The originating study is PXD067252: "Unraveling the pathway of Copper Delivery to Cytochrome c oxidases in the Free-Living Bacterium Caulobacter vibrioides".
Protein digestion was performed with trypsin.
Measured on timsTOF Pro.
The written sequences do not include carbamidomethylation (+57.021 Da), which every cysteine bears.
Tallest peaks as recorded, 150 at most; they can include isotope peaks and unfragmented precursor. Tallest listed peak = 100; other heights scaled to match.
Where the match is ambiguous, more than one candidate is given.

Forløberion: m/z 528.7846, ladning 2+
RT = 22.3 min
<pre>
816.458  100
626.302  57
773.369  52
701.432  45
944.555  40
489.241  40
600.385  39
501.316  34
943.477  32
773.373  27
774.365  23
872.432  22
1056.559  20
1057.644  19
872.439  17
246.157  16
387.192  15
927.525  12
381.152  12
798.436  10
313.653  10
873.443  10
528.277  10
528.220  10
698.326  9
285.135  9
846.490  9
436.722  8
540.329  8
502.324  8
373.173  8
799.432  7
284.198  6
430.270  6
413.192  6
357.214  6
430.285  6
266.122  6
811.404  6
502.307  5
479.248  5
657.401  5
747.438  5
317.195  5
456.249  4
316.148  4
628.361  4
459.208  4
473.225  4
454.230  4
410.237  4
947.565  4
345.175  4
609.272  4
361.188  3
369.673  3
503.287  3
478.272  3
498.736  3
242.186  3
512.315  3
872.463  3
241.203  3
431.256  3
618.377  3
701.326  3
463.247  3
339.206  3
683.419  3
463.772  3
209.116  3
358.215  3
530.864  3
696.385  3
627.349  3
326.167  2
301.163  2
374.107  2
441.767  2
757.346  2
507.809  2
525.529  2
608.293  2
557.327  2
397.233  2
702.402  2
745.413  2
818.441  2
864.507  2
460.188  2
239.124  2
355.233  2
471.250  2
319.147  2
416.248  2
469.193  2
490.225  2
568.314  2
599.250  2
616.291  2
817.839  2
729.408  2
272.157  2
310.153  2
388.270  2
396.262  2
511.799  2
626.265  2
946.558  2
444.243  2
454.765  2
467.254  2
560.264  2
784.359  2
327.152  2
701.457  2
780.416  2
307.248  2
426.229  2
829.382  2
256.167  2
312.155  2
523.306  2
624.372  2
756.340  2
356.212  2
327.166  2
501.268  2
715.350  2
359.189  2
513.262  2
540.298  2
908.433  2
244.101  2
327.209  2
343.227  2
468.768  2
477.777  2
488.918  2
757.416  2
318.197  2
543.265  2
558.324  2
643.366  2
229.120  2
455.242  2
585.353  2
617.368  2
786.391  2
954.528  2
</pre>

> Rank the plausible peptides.
* LAVFHQDAR	99%

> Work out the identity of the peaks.
246.16 y2, 284.20 b3, 313.65 y5++, 361.19 y3, 381.15 internal HQD, 387.19 y6++, 413.19 internal FHQ, 436.72 y7++, 455.24 internal AVFH, 489.24 y4, 528.22 internal FHQD, 608.29 y5-H2O, 609.27 y5-NH3, 626.30 y5, 696.39 b6, 756.34 y6-NH3, 773.37 y6, 811.40 b7, 872.44 y7, 873.44 y7 isotope, 943.48 y8, 1056.56 precursor

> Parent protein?
DNA polymerase III subunit alpha (dnaE1, B8GWS6), residues 790 to 798.

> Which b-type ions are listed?
b3, b6 and b7.